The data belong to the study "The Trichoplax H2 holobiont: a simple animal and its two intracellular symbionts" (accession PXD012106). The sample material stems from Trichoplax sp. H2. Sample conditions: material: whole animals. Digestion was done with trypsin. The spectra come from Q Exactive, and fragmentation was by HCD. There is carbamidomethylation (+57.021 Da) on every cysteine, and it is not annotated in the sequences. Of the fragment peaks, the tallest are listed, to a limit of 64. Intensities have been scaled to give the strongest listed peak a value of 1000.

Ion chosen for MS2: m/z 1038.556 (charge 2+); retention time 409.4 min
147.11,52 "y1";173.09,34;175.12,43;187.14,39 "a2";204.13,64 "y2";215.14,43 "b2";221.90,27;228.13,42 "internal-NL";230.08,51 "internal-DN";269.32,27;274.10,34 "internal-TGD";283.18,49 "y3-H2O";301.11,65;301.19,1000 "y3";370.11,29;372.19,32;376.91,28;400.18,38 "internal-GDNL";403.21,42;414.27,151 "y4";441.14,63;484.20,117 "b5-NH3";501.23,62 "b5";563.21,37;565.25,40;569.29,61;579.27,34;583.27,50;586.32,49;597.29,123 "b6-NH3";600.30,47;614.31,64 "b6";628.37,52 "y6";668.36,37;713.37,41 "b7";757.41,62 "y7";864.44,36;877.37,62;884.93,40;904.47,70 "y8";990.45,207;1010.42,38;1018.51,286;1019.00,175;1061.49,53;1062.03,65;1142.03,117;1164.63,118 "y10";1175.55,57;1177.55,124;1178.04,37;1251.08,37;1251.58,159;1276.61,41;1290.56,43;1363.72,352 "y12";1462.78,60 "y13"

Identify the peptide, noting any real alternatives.
LTGDNLVAQFIFEDVLPGK
Estimated confidence: secure, 99%
Lower-ranked matches: -

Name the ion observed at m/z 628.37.
mz=628.37; ion=y6; description=the last 6 residues (DVLPGK), charge 1+